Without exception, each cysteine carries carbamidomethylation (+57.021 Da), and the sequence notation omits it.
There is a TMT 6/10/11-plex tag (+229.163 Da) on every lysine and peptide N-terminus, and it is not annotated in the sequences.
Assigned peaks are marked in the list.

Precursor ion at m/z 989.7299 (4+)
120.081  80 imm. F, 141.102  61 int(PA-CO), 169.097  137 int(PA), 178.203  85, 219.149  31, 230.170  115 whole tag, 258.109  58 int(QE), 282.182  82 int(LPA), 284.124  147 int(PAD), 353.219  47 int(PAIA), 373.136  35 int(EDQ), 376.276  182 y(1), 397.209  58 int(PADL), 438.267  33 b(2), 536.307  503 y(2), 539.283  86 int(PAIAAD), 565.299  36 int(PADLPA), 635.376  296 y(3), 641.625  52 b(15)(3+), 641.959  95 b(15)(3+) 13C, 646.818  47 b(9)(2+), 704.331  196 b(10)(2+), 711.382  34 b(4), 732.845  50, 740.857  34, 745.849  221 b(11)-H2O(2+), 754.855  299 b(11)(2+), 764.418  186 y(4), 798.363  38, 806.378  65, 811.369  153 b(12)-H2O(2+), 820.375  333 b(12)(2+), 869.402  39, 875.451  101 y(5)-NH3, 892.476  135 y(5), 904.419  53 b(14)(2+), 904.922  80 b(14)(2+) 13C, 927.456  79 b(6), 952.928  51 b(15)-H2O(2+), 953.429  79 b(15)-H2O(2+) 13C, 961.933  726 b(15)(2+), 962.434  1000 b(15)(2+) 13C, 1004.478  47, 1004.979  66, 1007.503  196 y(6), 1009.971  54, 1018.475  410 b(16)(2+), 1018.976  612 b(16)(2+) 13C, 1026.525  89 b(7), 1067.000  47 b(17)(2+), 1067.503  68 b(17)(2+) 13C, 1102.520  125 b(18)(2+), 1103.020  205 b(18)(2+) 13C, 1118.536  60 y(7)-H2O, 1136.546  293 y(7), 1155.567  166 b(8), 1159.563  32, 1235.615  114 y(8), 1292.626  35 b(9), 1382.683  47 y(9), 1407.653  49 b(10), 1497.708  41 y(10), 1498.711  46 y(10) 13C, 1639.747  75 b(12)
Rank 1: AHCLSEVEHDTMPADLPAIAADFVEDQEVCK (prob. 99%)
PTMs: only the fixed ones
Molecular formula: C164[13C]8H269N41[15N]2O57S3
Precursor mass error: +1.5 ppm
Matched intensity: 94%
Bond coverage: 24 of 30
Protein's organism: Mus musculus
Precursor neutral mass: 3954.890 Da
Order not shown by the fragments: A1-H2, C3-L4, S5-E6, P13-A14, I19-A21

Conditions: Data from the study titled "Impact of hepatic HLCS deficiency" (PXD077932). Sample from Mus musculus. Sample conditions: run type: fraction series; material: liver; genotype: Hlcs floxed; time: 24 h fasted; tmt mix: eGFP-injected control and iCre-injected Hlcs liver knockout; fraction: 16. Digestion of the proteins employed trypsin. Measured on Orbitrap Fusion Lumos (HCD).